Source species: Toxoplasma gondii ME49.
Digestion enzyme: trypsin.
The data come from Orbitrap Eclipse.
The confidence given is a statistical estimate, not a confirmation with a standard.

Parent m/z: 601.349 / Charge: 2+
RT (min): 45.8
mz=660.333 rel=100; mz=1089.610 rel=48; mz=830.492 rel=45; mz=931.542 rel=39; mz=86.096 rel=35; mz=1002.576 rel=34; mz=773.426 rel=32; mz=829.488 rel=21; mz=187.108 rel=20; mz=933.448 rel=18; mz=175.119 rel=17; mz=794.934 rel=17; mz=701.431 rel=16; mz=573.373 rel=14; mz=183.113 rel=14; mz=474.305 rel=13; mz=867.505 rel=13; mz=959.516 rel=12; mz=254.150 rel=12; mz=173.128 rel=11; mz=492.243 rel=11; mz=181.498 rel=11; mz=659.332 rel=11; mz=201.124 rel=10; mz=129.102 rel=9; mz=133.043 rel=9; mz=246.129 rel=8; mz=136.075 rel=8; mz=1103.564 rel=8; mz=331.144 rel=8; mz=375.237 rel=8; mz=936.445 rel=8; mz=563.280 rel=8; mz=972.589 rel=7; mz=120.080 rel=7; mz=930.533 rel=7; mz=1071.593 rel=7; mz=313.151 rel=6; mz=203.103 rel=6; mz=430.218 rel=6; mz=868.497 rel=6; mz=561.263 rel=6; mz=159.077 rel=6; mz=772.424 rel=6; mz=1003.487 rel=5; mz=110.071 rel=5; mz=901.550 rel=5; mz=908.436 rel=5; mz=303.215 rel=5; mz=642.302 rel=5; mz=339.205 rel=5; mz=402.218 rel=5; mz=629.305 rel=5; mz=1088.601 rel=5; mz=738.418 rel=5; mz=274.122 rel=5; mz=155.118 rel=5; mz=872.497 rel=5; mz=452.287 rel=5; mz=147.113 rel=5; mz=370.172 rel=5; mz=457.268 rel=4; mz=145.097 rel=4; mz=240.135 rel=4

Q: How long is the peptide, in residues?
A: It has 12 residues.

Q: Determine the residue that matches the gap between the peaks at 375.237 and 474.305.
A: The difference is 99.068, which corresponds to valine (V), residue mass 99.068.

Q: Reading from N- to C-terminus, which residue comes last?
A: Arginine (R)

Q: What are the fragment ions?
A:
ion	m/z
immonium L/I	86.10
a2	173.13
y1	175.12
b2-H2O	183.11
b2	201.12
b3-H2O	254.15
y3	375.24
y4	474.31
y5	573.37
y6	701.43
y8	829.49
y9	930.53
y11-NH3	1071.59
y11	1088.60

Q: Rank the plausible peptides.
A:
1. ISATGAQVVLSR: 0.99

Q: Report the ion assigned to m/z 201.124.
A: For m/z 201.124, the assignment is b2: the first 2 residues (IS), charge 1+.

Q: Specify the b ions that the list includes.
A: b2.